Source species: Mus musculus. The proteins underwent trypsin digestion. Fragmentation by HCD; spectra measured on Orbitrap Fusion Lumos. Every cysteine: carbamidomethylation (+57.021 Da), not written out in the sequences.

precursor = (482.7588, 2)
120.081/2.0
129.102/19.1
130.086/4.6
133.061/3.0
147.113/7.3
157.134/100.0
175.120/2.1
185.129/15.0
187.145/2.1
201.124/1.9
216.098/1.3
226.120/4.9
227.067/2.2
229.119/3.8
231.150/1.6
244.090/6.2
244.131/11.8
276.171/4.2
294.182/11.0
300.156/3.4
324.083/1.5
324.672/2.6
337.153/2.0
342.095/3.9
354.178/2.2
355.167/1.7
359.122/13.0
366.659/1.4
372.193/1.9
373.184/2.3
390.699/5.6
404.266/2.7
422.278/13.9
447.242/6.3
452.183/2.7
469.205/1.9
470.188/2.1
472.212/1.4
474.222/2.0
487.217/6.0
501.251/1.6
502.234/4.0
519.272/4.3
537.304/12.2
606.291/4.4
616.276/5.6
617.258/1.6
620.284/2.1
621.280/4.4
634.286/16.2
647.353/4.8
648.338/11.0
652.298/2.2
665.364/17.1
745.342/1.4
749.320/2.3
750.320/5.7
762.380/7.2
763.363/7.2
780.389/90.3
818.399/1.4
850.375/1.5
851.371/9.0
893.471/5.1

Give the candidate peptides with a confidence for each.
AIDQDKFK
How sure: 99%

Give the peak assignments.
y1 (147.113), y2 (294.182), y3 (422.278), y4 (537.304), y5 (665.364), y6 (780.389), y6(2+) (390.699), y7 (893.471), y7(2+) (447.242), b2 (185.129), b3 (300.156), b7 (818.399), y1-H2O (129.102), y1-NH3 (130.086), y2-H2O (276.171), y3-H2O (404.266), y5-H2O (647.353), y5-NH3 (648.338), y5-NH3(2+) (324.672), y6-H2O (762.380), y6-NH3 (763.363), a2 (157.134), int. ID-CO (201.124), int. ID (229.119), int. DK (244.131), int. DQD (359.122), int. DQDK (487.217), imm(F) (120.081)

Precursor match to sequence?
Theoretical m/z = 482.7585, thus error = +0.5 ppm.

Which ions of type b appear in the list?
b2, b3 and b7.

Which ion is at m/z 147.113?
Ion y1 is the peak at m/z 147.113: the last residue (K), charge 1+.